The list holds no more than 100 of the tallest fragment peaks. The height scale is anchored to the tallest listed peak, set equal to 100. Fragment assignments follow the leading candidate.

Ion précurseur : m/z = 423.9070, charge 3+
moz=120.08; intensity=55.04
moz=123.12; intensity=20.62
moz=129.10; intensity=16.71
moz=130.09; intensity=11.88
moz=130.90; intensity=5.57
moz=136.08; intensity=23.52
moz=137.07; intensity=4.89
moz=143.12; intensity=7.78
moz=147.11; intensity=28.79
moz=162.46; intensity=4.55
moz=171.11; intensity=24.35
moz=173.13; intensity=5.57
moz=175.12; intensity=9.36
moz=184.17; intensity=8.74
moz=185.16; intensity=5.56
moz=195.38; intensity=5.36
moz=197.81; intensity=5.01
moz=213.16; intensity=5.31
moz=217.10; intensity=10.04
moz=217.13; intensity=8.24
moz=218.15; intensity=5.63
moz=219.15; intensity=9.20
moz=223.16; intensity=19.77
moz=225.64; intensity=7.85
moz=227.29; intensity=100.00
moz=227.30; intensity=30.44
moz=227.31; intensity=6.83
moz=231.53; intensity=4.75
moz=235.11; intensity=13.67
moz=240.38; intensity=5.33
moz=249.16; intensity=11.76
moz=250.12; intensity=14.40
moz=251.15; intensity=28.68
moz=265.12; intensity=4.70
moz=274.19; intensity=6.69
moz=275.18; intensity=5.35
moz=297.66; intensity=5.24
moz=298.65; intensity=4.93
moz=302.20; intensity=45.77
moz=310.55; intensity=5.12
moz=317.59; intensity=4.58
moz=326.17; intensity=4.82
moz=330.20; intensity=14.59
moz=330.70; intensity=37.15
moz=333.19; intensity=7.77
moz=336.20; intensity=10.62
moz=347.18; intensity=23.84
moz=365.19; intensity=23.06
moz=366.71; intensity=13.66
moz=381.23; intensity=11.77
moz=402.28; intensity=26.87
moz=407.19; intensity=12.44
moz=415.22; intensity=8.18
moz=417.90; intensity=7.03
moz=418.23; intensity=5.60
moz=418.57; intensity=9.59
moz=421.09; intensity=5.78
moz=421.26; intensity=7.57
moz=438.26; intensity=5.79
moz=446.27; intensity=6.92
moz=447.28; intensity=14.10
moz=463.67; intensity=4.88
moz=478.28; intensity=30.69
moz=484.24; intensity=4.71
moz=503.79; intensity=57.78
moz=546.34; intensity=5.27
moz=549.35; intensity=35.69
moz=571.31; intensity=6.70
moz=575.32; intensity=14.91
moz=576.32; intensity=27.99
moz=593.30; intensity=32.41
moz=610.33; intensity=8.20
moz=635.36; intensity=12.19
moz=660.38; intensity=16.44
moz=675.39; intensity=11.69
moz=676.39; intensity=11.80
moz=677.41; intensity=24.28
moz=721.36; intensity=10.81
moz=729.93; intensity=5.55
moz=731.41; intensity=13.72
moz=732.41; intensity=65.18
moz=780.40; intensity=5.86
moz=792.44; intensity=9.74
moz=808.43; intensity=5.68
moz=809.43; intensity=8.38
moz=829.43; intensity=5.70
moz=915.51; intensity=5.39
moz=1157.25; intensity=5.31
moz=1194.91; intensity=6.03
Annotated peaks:
y1	147.11
y3	402.28
y4	549.35
y4^2	275.18
y5	677.41
y6	792.44
b2	251.15
b3	365.19
b4	478.28
b5	593.30
b6	721.36
y1-H2O	129.10
y1-NH3	130.09
y5-NH3	660.38
y5-NH3^2	330.70
b3-H2O	347.18
a2	223.16
prec-H2O^3	417.90
prec-NH3^3	418.23
prec^2	635.36
F immonium	120.08
Plausible peptides:
- HINIDQFVRK | near certain
Theoretical neutral mass: 1268.6990 Da | Share of listed intensity explained: 35% | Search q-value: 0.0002 | Protein match: Apolipoprotein B-100 (APOB, P04114) | Position in protein: 2101-2110 | Taxon: Homo sapiens | Neutral mass: 1268.699 Da | Order not fixed by the main ion series: H1-I2, V8-R9

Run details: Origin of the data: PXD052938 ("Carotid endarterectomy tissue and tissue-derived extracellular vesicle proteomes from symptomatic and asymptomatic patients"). Source organism: Homo sapiens. Tissue was pulverised and extracted in RIPA buffer. EVs were isolated by collagenase digestion, size exclusion chromatography and density gradient ultracentrifugation. Digestion used the PreOmics iST kit (Lys-C/trypsin). Label-free LC-MS/MS was run on an Orbitrap Exploris 480. Enzyme used for proteolysis: trypsin. Instrument = Orbitrap Exploris 480; fragmentation = HCD.